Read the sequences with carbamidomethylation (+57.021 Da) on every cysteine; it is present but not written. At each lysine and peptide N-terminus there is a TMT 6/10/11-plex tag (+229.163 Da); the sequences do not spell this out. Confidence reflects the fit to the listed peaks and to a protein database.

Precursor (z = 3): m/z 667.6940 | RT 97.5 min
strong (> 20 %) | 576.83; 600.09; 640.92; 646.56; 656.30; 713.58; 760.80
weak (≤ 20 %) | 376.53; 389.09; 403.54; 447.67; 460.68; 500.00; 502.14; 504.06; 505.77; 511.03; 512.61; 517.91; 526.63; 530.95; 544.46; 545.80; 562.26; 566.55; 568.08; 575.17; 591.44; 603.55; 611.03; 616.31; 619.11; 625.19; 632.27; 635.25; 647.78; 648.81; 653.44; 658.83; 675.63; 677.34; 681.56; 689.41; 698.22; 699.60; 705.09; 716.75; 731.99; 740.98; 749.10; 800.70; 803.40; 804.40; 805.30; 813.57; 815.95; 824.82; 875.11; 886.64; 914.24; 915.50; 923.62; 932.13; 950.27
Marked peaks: 376.53 [y1 +K]; 689.41 [y4 +LAE]; 803.40 [y5 +N]; 544.46 [y7²⁺ +HM(ox)]; 653.44 [b3 +FIY]; 526.63 [b6²⁺ +FNH]; 600.09 [b7²⁺ +M(ox)]; 713.58 [b9²⁺ +NL]; 749.10 [b10²⁺ +A]; 804.40 [y5 isotope]
Top hit: FIYFNHM(ox)NLAEK (confidence 0.99)
Elemental formula: C88[13C]8H143N19[15N]2O23S
Precursor error: +0.3 ppm
Species: Homo sapiens
Observed mass: 2000.060 Da
Order not shown by the fragments: F1-Y3, F4-N5

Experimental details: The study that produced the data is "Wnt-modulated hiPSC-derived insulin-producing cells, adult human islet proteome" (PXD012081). The biological source of the sample is Homo sapiens. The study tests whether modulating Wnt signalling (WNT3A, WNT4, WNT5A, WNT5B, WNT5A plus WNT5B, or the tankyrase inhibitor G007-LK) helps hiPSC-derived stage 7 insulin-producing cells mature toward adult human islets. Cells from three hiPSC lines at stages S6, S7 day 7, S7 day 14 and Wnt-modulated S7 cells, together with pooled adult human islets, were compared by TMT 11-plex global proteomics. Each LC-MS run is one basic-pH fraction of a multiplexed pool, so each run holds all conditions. Sample details: run type: fraction series; material: hiPSC-derived pancreatic endocrine cells and adult pancreatic islets (mixed in TMT pool); extract: basic pH reversed-phase peptide fraction. Protease for the digest: trypsin. Instrument: Orbitrap Fusion; fragmentation: CID. Low-resolution MS/MS; allow 0.5 m/z on fragment masses.